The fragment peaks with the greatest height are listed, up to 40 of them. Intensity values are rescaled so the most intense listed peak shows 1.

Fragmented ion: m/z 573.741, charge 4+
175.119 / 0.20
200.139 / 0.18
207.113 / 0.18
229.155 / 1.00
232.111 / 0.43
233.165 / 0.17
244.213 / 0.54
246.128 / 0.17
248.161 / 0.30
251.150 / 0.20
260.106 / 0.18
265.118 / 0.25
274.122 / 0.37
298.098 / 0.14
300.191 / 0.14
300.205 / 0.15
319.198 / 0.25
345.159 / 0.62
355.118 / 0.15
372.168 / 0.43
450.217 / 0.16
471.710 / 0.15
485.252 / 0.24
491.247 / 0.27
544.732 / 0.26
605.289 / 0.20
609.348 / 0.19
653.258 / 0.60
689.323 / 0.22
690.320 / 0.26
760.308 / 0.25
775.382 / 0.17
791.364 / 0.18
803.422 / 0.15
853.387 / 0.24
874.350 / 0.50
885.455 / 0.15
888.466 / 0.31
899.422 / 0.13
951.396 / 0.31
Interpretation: SFHLC[+57.0215]DNIGC[+57.0215]HC[+57.0215]WNGDATK
Certainty: secure
Formula: C95H138N30O31S3 | Matched intensity: 39% | Cleavages seen: 12 of 18 | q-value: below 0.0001 | Precursor neutral mass: 2290.935 Da | Order not shown by the fragments: S1-H3, C5-D6, G9-C10, G15-D16, T18-K19
Interpreted peaks: a2 = 207.113, y5(2+) = 246.128, y2 = 248.161, y3 = 319.198, internal GC[+57.0215]H = 355.118, b3 = 372.168, b4 = 485.252, y5 = 491.247, y9(2+) = 544.732, y6 = 605.289, y11(2+) = 653.258, b6 = 760.308, y7 = 791.364, b7 = 874.350, y8 = 951.396

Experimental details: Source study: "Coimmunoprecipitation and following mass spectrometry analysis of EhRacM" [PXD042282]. The sample originates from Entamoeba histolytica HM-1:IMSS. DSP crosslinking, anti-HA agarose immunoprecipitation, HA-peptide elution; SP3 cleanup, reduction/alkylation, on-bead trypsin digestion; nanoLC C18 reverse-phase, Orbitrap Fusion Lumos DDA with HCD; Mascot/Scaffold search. Recorded for this sample: strain: HM-1:IMSS; material: trophozoites; genotype: HA-EhRacM overexpression; treatment: DSP crosslinking; medium: BIS medium; extract: anti-HA co-immunoprecipitation eluate. The proteins had been digested by trypsin. Spectrometer: Orbitrap Fusion Lumos.